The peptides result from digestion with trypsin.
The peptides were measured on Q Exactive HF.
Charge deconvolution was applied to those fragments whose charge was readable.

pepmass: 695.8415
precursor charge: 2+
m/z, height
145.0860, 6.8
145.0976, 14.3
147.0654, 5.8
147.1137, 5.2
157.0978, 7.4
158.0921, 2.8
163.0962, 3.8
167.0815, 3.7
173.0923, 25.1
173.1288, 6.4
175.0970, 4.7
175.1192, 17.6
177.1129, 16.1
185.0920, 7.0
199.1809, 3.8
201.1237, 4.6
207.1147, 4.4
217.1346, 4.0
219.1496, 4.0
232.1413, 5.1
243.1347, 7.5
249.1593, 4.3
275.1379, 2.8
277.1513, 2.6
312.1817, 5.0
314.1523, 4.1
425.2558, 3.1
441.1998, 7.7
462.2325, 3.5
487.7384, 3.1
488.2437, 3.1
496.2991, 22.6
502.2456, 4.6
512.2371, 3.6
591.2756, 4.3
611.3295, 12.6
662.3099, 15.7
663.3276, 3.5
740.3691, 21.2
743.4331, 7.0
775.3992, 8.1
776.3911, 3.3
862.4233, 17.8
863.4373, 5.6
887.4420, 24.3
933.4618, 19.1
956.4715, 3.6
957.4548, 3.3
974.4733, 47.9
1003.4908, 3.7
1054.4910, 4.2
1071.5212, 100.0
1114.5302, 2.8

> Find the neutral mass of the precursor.
Neutral mass: 1389.668 Da; formula: (m/z − 1.00728) × 2.

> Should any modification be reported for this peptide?
No, nothing to report.

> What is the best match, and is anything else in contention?
TAFPSFEDALHR, 99%

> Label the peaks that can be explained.
145.0976: a2, 157.0978: internal-PS-28, 158.0921: y1-17, 167.0815: internal-PS-18, 173.0923: b2, 175.1192: y1, 185.0920: internal-PS, 312.1817: y2, 487.7384: y8^2+, 488.2437: y8^2+ isotope, 496.2991: y4, 611.3295: y5, 740.3691: y6, 887.4420: y7, 957.4548: y8-17, 974.4733: y8, 1054.4910: y9-17, 1071.5212: y9

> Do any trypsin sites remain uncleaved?
No missed sites.

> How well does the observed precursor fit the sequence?
Referenced to the computed m/z of 695.8411, the error is +0.5 ppm.